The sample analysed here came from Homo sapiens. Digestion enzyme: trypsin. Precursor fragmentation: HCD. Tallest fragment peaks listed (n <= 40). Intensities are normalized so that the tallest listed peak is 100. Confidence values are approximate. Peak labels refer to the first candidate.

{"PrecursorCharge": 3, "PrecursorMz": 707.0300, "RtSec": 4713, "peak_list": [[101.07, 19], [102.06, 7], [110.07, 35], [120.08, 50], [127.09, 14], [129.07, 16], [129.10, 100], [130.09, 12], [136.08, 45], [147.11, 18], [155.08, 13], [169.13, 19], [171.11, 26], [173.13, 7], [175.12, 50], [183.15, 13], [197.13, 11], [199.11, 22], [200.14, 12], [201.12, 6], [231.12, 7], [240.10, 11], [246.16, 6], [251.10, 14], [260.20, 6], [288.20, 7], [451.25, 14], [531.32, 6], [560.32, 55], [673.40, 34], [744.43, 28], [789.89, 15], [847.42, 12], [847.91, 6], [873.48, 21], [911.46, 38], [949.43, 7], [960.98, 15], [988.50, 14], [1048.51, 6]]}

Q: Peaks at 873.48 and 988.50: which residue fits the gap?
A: The gap comes to 115.02. The residue that fits is aspartate (D), residue mass 115.03.

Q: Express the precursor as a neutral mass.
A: 2118.068 Da [(m/z − 1.00728) × 3].

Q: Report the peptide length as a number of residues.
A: Its length is 19 residues.

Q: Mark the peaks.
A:
102.06 → immonium E
120.08 → immonium F
169.13 → int. PV-CO
171.11 → a2
173.13 → int. LS-CO
175.12 → y1
197.13 → int. PV
199.11 → b2
201.12 → int. LS
246.16 → y2
560.32 → y5
673.40 → y6
744.43 → y7
789.89 → y14++
847.42 → y15++
873.48 → y8
911.46 → y16++
960.98 → y17++
988.50 → y9

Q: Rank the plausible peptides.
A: TPVKDRFSAEDEALSNIAR
Certainty: 99%
Alternative assignments: nothing close

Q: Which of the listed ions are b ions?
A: b2.

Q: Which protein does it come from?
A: Leucine-rich repeat flightless-interacting protein 2 (LRRFIP2, Q9Y608), residues 11 to 29.

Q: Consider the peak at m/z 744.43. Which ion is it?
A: m/z 744.43: y7, the last 7 residues (ALSNIAR), charge 1+.

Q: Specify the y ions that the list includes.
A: y1, y2, y5, y6, y7, y8, y9, y14, y15, y16 and y17.